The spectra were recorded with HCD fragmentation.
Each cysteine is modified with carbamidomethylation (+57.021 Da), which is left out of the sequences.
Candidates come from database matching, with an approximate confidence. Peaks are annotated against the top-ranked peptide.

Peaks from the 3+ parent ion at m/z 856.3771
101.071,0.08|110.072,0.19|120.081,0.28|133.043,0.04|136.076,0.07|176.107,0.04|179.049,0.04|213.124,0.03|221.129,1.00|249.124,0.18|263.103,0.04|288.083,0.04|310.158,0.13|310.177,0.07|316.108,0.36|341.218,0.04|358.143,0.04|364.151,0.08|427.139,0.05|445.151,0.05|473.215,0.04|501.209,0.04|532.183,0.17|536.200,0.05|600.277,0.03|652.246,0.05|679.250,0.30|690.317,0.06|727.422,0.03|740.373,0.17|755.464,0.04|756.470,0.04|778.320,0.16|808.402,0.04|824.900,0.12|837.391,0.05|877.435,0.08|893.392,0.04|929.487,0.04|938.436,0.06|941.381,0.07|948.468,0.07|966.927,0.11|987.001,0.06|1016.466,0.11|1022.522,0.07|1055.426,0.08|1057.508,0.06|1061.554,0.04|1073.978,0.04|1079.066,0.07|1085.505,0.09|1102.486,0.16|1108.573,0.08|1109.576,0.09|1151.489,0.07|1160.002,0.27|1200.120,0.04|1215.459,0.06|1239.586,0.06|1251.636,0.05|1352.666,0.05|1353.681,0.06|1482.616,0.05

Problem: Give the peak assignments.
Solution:
* 179.049 = y(1) +C
* 316.108 = y(2) +H
* 445.151 = y(3) +E
* 532.183 = y(4) +S
* 679.250 = y(5) +F
* 778.320 = y(6) +V
* 941.381 = y(7) +Y
* 1055.426 = y(8) +N
* 1215.459 = y(9) +C
* 1482.616 = y(12) +PGL
* 893.392 = y(14)²⁺ +RF
* 966.927 = y(15)²⁺ +F
* 1016.466 = y(16)²⁺ +V
* 1073.978 = y(17)²⁺ +D
* 1102.486 = y(18)²⁺ +G
* 1160.002 = y(19)²⁺ +D
* 249.124 = b(2) +TF
* 364.151 = b(3) +D
* 536.200 = b(5) +GD
* 938.436 = b(8) +VFR
* 1085.505 = b(9) +F
* 1239.586 = b(11) +PG
* 1352.666 = b(12) +L
* 427.139 = y(3)-H2O
* 1151.489 = y(19)-NH3²⁺
* 221.129 = a(2)
* 1057.508 = a(9)
* 263.103 = internal-FD
* 288.083 = internal-DGD
* 501.209 = internal-FSEH
* 110.072 = imm(H)
* 120.081 = imm(F)
* 133.043 = imm(C(cam))
* 136.076 = imm(Y)

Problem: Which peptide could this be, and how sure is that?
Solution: TFDGDVFRFPGLCNYVFSEHC (confidence 99%)

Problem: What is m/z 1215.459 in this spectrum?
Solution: m/z 1215.459 = y(9); the last 9 residues (CNYVFSEHC), charge 1+.

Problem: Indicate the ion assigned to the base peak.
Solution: The ion a(2) accounts for m/z 221.129: the first 2 residues (TF), charge 1+, minus CO.

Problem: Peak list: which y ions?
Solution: y1, y2, y3, y4, y5, y6, y7, y8, y9, y12, y14, y15, y16, y17, y18 and y19.